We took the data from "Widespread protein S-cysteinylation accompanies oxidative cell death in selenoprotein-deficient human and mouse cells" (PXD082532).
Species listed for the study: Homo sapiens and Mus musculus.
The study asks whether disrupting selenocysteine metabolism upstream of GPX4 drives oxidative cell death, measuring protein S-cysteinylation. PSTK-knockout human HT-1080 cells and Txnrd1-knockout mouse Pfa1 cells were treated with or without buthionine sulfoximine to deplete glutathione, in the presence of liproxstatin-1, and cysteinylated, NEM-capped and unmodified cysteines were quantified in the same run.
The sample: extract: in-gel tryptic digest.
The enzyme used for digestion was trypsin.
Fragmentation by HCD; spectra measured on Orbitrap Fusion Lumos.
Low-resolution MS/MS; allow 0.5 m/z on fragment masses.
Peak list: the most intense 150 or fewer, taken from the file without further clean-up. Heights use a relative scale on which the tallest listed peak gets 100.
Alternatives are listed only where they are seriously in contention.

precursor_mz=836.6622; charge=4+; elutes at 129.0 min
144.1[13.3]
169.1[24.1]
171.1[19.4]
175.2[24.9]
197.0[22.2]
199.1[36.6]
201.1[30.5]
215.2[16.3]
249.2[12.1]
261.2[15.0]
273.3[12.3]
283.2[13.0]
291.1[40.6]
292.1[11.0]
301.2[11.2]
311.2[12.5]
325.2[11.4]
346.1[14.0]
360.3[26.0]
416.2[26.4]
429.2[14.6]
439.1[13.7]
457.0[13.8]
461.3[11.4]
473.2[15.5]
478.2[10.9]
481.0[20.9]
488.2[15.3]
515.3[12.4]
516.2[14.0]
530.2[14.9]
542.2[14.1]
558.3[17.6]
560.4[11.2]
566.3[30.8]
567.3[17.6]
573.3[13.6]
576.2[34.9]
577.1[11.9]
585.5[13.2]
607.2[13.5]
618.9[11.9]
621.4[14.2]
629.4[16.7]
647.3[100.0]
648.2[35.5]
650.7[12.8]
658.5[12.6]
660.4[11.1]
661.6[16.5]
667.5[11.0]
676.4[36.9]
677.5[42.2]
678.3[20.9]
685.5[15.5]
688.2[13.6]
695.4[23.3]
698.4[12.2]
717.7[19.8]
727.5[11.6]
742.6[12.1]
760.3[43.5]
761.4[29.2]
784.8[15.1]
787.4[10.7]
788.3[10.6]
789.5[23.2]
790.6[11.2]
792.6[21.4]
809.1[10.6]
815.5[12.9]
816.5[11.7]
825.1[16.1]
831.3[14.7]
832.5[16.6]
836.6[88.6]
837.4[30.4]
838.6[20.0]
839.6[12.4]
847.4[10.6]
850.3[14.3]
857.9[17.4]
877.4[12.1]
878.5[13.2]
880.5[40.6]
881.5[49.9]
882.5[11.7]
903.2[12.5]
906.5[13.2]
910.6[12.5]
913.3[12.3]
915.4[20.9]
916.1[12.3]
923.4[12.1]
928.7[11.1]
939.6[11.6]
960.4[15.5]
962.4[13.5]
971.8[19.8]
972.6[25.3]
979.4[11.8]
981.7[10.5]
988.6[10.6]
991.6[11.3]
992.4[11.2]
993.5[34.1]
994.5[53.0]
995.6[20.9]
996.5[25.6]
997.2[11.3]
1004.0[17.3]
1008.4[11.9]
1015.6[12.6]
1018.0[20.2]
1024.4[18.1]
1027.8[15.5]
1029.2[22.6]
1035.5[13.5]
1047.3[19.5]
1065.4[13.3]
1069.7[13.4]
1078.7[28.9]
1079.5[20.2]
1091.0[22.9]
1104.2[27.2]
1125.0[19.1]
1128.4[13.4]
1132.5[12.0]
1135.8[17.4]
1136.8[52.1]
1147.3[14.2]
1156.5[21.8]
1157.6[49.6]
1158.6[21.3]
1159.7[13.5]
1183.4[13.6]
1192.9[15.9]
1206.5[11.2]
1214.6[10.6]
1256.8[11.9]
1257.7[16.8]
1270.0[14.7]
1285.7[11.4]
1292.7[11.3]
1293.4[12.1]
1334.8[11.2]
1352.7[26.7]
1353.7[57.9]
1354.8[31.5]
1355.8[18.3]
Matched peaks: 175.2 = y1, 201.1 = y3^2, 676.4 = y5, 789.5 = y6, 971.8 = y16^2, 1078.7 = y18^2, 1192.9 = y20^2, 1292.7 = y22^2, 199.1 = b2, 346.1 = b3, 461.3 = b4, 576.2 = b5, 647.3 = b6, 760.3 = b7, 831.3 = b8, 960.4 = b9, 1334.8 = b24^2, 171.1 = a2, 577.1 = b5+i, 648.2 = b6+i, 790.6 = y6+i
Match: [Delta:H(2)C(2)]-TAFDDAIAELDTLNEDSYKDSTLIM[Oxidation]QLLR
Match confidence: highly likely
Mods: an acetaldehyde adduct on the N-terminus and oxidation on M25 | Calculated monoisotopic mass: 3342.6177 Da | Share of listed intensity explained: 19% | Protein match: 14-3-3 protein gamma (YWHAG, P61981) | Position in protein: 199-227 | Protein's organism: Homo sapiens | Precursor neutral mass: 3342.620 Da | Order not shown by the fragments: T1-A2, L10-D11, T12-L13, N14-L23, M25-Q26